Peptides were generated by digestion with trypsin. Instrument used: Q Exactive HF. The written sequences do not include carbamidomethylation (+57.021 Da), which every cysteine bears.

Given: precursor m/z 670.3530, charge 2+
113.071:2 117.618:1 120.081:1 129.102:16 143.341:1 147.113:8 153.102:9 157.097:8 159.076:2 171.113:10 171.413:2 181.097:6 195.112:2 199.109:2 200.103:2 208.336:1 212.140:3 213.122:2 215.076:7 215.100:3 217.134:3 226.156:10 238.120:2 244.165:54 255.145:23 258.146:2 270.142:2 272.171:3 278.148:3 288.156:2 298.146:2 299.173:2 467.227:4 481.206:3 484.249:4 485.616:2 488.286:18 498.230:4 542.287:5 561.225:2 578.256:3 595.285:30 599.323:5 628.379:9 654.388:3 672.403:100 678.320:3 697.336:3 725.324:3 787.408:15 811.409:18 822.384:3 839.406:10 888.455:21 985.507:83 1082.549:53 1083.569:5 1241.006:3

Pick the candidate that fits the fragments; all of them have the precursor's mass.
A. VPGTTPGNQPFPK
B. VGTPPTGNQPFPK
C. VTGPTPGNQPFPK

Which one? B, VGTPPTGNQPFPK. Matched ions (b and y): 5 for A, 9 for B and 7 for C.

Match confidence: 0.99
Annotated peaks: imm F 120.081, a2 129.102, y1 147.113, b2 157.097, internal-GT 159.076, internal-TP-CO 171.113, internal-TP-H2O 181.097, internal-PP 195.112, internal-TP 199.109, y2-H2O 226.156, y2 244.165, b3 258.146, internal-PPTGN 467.227, y9-H2O^2 484.249, y4 488.286, internal-PTGNQ 498.230, internal-PPTGNQ 595.285, y5-NH3 599.323, y7 787.408, y8 888.455, y9 985.507, y10 1082.549